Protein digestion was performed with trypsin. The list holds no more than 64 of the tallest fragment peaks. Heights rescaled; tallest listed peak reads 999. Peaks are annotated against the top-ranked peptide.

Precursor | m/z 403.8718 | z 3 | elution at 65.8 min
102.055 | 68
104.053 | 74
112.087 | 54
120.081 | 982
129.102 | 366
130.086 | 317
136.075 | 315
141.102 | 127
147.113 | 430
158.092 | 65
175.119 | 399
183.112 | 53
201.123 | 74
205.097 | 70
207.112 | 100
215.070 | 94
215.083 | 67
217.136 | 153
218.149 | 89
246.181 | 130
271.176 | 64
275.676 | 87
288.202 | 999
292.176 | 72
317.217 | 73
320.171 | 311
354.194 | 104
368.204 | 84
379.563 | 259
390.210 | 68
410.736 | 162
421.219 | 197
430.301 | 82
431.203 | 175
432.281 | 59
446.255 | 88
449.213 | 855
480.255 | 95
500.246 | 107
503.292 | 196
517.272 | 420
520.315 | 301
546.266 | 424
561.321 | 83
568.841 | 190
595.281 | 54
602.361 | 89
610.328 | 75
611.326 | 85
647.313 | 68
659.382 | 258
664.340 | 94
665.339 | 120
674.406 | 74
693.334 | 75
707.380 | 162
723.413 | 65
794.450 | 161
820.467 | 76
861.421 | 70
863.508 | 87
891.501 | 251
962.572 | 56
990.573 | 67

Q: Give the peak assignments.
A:
m/z 175.119: y1 +R
m/z 288.202: y2 +I
m/z 517.272: y4 +ND
m/z 664.340: y5 +F
m/z 320.171: b2 +RY
m/z 449.213: b3 +E
m/z 546.266: b4 +P
m/z 693.334: b5 +F
m/z 158.092: y1-NH3
m/z 271.176: y2-NH3
m/z 500.246: y4-NH3
m/z 647.313: y5-NH3
m/z 431.203: b3-H2O
m/z 292.176: a2
m/z 421.219: a3
m/z 665.339: a5
m/z 102.055: immonium E
m/z 112.087: immonium R-NH3
m/z 120.081: immonium F
m/z 136.075: immonium Y

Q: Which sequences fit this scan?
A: RYEPFNDIR
Confidence in the match: firm, 99%
Other contenders: none in contention

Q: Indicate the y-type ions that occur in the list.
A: y1, y2, y4 and y5.

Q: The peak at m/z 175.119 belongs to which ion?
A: The ion y1 gives the peak at m/z 175.119; it corresponds to the last residue (R), charge 1+.

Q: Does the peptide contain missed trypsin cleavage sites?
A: 1: after R1.

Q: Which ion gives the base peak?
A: Peak m/z 288.202 -> y2: the last 2 residues (IR), charge 1+.